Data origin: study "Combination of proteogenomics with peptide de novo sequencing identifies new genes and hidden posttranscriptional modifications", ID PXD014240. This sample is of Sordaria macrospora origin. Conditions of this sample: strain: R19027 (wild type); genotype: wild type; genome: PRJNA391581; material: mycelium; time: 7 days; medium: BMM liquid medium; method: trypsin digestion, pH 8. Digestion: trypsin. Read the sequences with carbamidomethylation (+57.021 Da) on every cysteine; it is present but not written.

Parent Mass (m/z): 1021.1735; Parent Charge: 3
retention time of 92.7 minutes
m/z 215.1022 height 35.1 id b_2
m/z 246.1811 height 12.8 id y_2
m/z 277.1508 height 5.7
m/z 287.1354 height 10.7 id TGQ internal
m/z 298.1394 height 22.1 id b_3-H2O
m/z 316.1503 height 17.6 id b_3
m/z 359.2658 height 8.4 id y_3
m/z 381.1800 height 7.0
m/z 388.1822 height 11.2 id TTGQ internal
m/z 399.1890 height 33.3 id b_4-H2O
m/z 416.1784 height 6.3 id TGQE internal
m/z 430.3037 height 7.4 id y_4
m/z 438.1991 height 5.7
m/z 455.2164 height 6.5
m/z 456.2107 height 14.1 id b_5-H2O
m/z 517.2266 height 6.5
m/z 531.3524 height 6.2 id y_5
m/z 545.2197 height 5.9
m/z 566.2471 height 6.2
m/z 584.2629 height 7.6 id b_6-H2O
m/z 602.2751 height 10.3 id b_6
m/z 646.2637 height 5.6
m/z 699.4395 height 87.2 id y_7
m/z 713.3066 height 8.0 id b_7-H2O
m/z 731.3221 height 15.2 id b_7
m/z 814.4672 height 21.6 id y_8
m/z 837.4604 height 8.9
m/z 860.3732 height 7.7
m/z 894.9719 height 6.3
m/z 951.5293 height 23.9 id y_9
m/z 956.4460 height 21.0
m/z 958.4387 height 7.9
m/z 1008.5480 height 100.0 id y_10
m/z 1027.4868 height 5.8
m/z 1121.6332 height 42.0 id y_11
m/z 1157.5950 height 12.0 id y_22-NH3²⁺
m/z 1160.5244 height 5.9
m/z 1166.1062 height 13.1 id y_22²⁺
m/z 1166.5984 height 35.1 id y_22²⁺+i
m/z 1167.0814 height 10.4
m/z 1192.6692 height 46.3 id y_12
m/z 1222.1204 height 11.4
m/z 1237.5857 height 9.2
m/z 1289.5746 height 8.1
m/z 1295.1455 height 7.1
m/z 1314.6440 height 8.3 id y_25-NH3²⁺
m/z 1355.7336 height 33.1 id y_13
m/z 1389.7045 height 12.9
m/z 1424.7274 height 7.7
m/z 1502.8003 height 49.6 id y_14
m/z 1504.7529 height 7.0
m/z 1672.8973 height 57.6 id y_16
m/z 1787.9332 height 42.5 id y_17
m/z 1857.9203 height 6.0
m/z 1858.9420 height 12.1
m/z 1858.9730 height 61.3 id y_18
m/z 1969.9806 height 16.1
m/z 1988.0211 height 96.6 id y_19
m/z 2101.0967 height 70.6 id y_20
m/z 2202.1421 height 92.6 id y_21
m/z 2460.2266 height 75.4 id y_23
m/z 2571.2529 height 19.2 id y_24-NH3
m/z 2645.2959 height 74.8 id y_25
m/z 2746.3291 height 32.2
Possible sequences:
1. DVTTGQEETLEAN[Deamidated]GLFYAIGHDPATALVK - almost certain, 98%
Elemental formula: C135H209N33O48 | Theoretical neutral mass: 3060.4928 Da | Precursor mass error: +1.9 ppm | Explained intensity: 84% | Bond coverage: 23 of 28 | Organism: Sordaria macrospora | Residues the ladder does not order: D1-V2, G5-Q6, G14-L15, P23-A24, V28-K29